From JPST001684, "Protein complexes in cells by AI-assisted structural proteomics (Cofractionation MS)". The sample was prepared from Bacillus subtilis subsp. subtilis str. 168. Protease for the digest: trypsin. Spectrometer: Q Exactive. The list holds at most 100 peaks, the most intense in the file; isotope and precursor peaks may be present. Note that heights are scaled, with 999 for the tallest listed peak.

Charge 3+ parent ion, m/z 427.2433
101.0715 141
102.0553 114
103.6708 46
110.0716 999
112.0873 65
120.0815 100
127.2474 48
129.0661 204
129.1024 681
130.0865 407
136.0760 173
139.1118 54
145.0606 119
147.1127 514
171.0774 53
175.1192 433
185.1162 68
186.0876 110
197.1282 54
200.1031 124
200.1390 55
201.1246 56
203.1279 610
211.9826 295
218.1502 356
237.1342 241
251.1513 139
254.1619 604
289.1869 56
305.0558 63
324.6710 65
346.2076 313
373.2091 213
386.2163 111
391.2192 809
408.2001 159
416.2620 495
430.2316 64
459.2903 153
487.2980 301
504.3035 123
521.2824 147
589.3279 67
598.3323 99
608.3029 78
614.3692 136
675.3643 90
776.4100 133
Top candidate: RPHLTSELGAAK
Reliability: near certain, 99%
Mods: none
Molecular formula: C55H94N18O17
Monoisotopic mass: 1278.7044 Da
Precursor error: +2.8 ppm
Cleavages seen: 9 of 11
Protein: Putative acyl-CoA dehydrogenase YdbM (ydbM, P96608)
Order not fixed by the main ion series: R1-P2, S6-E7
Ions assigned: 147.11 is y1 +K; 218.15 is y2 +A; 289.19 is y3 +A; 346.21 is y4 +G; 459.29 is y5 +L; 675.36 is y7 +SE; 776.41 is y8 +T; 254.16 is b2 +RP; 391.22 is b3 +H; 504.30 is b4 +L; 129.10 is y1-H2O; 130.09 is y1-NH3; 200.14 is y2-H2O; 201.12 is y2-NH3; 237.13 is b2-NH3; 373.21 is b3-H2O; 101.07 is int. GA-CO; 129.07 is int. GA; 200.10 is int. GAA; 251.15 is int. HL; 102.06 is imm E; 110.07 is imm H; 112.09 is imm R-NH3